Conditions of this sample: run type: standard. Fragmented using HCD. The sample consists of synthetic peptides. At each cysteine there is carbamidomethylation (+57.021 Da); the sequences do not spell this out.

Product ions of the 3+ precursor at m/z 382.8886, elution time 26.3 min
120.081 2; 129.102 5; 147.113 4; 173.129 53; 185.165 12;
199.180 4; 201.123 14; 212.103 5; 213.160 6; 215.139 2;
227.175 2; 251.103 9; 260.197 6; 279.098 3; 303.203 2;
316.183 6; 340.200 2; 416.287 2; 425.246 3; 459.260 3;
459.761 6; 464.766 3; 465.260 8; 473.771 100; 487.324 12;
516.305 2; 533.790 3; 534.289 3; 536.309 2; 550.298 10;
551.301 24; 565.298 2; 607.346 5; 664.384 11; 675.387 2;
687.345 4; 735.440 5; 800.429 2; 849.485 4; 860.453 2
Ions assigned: 147.113 -> y1 | 260.197 -> y2 | 536.309 -> y4 | 607.346 -> y5 | 735.440 -> y6 | 849.485 -> y7 | 425.246 -> y7²⁺ | 473.771 -> y8²⁺ | 316.183 -> y8³⁺ | 201.123 -> b2 | 129.102 -> y1-H2O | 464.766 -> y8-H2O²⁺ | 465.260 -> y8-NH3²⁺ | 173.129 -> a2 | 212.103 -> internal-PN | 340.200 -> internal-PNK | 687.345 -> internal-PNKAFE | 120.081 -> immonium F
Candidate peptides: {"TVPNKAFELK": "high, 99%"}
Mods: none
Theoretical neutral mass: 1145.6445 Da
Precursor mass error: -0.4 ppm
Explained intensity: 65%
Observed mass: 1145.644 Da
Stretches of unproven order: T1-V2, F7-E8